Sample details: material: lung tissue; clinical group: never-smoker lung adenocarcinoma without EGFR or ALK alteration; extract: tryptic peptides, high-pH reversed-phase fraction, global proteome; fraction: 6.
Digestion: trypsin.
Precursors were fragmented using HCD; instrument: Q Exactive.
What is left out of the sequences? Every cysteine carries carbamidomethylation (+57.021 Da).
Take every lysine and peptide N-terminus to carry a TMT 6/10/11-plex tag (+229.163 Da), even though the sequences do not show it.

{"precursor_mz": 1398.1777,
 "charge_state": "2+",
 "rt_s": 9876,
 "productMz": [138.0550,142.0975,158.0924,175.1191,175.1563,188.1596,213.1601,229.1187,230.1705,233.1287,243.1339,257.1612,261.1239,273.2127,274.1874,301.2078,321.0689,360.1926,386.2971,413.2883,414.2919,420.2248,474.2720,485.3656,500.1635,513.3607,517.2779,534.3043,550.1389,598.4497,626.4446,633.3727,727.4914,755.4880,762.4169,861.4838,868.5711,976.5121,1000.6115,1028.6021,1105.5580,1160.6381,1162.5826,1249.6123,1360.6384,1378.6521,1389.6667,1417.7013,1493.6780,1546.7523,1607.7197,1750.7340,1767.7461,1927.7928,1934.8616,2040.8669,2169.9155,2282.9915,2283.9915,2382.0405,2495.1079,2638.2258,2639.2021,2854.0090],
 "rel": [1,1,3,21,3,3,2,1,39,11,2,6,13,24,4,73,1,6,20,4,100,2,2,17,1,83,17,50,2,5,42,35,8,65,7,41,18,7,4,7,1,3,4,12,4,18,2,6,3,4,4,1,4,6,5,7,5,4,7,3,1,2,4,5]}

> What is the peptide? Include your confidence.
  ALVLELCCNDESGEDVEVPYVR: confident, 99%

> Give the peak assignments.
414.2919 -> b2; 513.3607 -> b3; 301.2078 -> b1; 755.4880 -> b5; 534.3043 -> y4; 626.4446 -> b4; 861.4838 -> y7; 230.1705 -> tag ion; 633.3727 -> y5; 273.2127 -> a1; 175.1191 -> y1; 386.2971 -> a2; 868.5711 -> b6; 1378.6521 -> y12; 517.2779 -> y4-NH3; 485.3656 -> a3; 261.1239 -> PY internal; 1249.6123 -> y11; 233.1287 -> PY-CO internal; 727.4914 -> a5; 1028.6021 -> b7; 976.5121 -> y8; 762.4169 -> y6; 2040.8669 -> y17; 2283.9915 -> y19 isotope; 257.1612 -> y2-NH3; 1417.7013 -> b10; 1927.7928 -> y16; 360.1926 -> VPY internal; 598.4497 -> a4; 1934.8616 -> b15; 2169.9155 -> y18; 1162.5826 -> y10; 1767.7461 -> y15; 1360.6384 -> y12-H2O; 1607.7197 -> y14; 1546.7523 -> b11; 2282.9915 -> y19; 1000.6115 -> a7; 274.1874 -> y2; 1493.6780 -> y13; 158.0924 -> y1-NH3; 420.2248 -> y3-NH3; 1389.6667 -> precursor-NH3^2+; 213.1601 -> LV internal; 550.1389 -> CCND internal; 243.1339 -> LE internal; 1105.5580 -> y9; 229.1187 -> VE internal; 321.0689 -> CC internal; 1750.7340 -> y15-NH3

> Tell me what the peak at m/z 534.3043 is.
m/z 534.3043 is labelled y4, which refers to the last 4 residues (PYVR), charge 1+.

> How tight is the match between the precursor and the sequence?
Referenced to the computed m/z of 1398.1751, the error is +1.9 ppm.

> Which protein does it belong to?
Ubiquitin-like modifier-activating enzyme 1 (UBA1, P22314), residues 1033 to 1054.